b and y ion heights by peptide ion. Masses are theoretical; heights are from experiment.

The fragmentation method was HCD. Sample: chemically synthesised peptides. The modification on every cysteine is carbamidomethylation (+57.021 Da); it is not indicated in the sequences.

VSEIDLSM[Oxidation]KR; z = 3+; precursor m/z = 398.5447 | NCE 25
1) 175.1190 8.7 y1
2) 187.1077 9.1 b2
3) 325.6863 6.4 y5^2
4) 383.1998 7.8 y6^2
5) 439.7419 22.1 y7^2
6) 450.2493 2.5 y3
7) 504.2632 27.7 y8^2
8) 537.2814 11.1 y4
9) 547.7792 100.0 y9^2
10) 650.3654 3.7 y5
11) 765.3923 15.7 y6
12) 878.4764 6.3 y7

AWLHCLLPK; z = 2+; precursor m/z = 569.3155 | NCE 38
1) 147.1128 31.3 y1
2) 244.1656 100.0 y2
3) 258.1237 50.3 b2
4) 334.6523 1.5 b5^2
5) 357.2496 7.8 y3
6) 371.2078 3.6 b3
7) 384.2153 15.4 y6^2
8) 440.7573 4.3 y7^2
9) 470.3337 4.3 y4
10) 496.2628 12.0 b8^2
11) 508.2667 12.3 b4
12) 630.3643 15.3 y5
13) 668.2973 23.9 b5
14) 767.4233 20.1 y6
15) 781.3814 19.4 b6
16) 880.5073 9.9 y7
17) 894.4655 5.6 b7

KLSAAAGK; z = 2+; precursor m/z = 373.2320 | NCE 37
1) 147.1128 18.4 y1
2) 242.1863 4.9 b2
3) 504.2776 79.7 y6
4) 599.3511 7.9 b7
5) 617.3617 100.0 y7

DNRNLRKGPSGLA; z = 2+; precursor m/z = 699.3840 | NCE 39
1) 203.1390 2.7 y2
2) 230.0771 3.6 b2
3) 386.1783 6.2 b3
4) 444.2453 5.2 y5
5) 449.2543 3.6 b7^2
6) 500.2212 4.3 b4
7) 501.2667 5.1 y6
8) 584.8491 4.6 y11^2
9) 598.3182 4.1 b11^2
10) 629.3617 6.7 y7
11) 641.8705 100.0 y12^2
12) 654.8602 2.6 b12^2
13) 769.4064 7.0 b6
14) 785.4628 3.0 y8
15) 898.5469 2.8 y9
16) 1012.5898 8.1 y10

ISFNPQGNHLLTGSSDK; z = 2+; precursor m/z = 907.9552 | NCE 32
1) 147.1128 9.2 y1
2) 201.1234 17.7 b2
3) 348.1918 4.2 b3
4) 436.2038 8.6 y4
5) 462.2347 13.4 b4
6) 479.2536 1.5 y9^2
7) 493.2253 24.5 y5
8) 559.2875 2.3 b5
9) 564.7858 1.8 y11^2
10) 594.2729 37.6 y6
11) 628.8151 4.3 y12^2
12) 677.3415 100.0 y13^2
13) 687.3461 2.6 b6
14) 707.3570 27.1 y7
15) 734.3630 22.3 y14^2
16) 744.3675 1.4 b7
17) 807.8972 10.8 y15^2
18) 820.4411 13.4 y8
19) 851.4132 13.7 y16^2
20) 858.4105 2.6 b8
21) 957.5000 16.6 y9
22) 995.4694 7.6 b9
23) 1071.5430 6.1 y10
24) 1108.5535 9.0 b10
25) 1128.5643 31.9 y11
26) 1221.6375 6.7 b11
27) 1256.6229 5.7 y12
28) 1322.6852 1.6 b12
29) 1353.6757 63.6 y13
30) 1379.7067 1.6 b13
31) 1466.7386 1.3 b14
32) 1467.7186 5.4 y14
33) 1668.7976 1.3 b16

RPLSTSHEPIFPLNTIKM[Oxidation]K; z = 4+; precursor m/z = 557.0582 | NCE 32
1) 147.1128 11.7 y1
2) 268.1673 3.2 y4^2
3) 294.1482 12.6 y2
4) 318.6911 5.8 y5^2
5) 375.7126 3.8 y6^2
6) 390.2116 31.2 b7^2
7) 422.2432 11.7 y3
8) 439.9248 11.3 y11^3
9) 454.7329 73.5 b8^2
10) 480.7810 11.7 y8^2
11) 503.2592 34.4 b9^2
12) 535.3272 9.9 y4
13) 554.3152 22.3 y9^2
14) 559.8013 92.1 b10^2
15) 633.3355 100.0 b11^2
16) 636.3749 6.9 y5
17) 642.3569 32.3 b6
18) 659.3836 27.1 y11^2
19) 738.4039 11.5 b13^2
20) 750.4178 29.8 y6
21) 779.4158 13.3 b7
22) 863.5019 9.3 y7
23) 908.4584 26.9 b8
24) 960.5547 22.1 y8
25) 1107.6230 5.9 y9

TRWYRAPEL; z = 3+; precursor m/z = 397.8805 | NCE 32
1) 132.1019 30.9 y1
2) 258.1561 6.8 b2
3) 374.7030 1.2 y6^2
4) 382.2036 100.0 b5^2
5) 417.7221 43.1 b6^2
6) 444.2354 3.7 b3
7) 466.2485 10.2 b7^2
8) 530.7698 36.6 b8^2
9) 585.3355 0.6 y5
10) 607.2987 4.9 b4
11) 931.4897 0.7 b7

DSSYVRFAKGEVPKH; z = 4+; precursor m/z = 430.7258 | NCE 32
1) 156.0768 100.0 y1
2) 191.1159 2.9 y3^2
3) 203.0663 8.9 b2
4) 240.6501 2.6 y4^2
5) 284.1717 3.0 y2
6) 333.6821 3.5 y6^2
7) 381.2245 27.3 y3
8) 390.2244 2.4 y10^3
9) 397.7296 3.1 y7^2
10) 423.2472 8.4 y11^3
11) 433.2481 1.2 y8^2
12) 477.6016 16.2 y12^3
13) 479.5771 1.2 b13^3
14) 480.2929 4.8 y4
15) 506.6123 26.9 y13^3
16) 506.7823 1.4 y9^2
17) 535.6230 6.8 y14^3
18) 584.8329 1.3 y10^2
19) 609.3355 2.3 y5
20) 634.3671 6.2 y11^2
21) 666.3569 10.0 y6
22) 715.8988 2.6 y12^2
23) 759.4148 0.7 y13^2
24) 794.4519 1.2 y7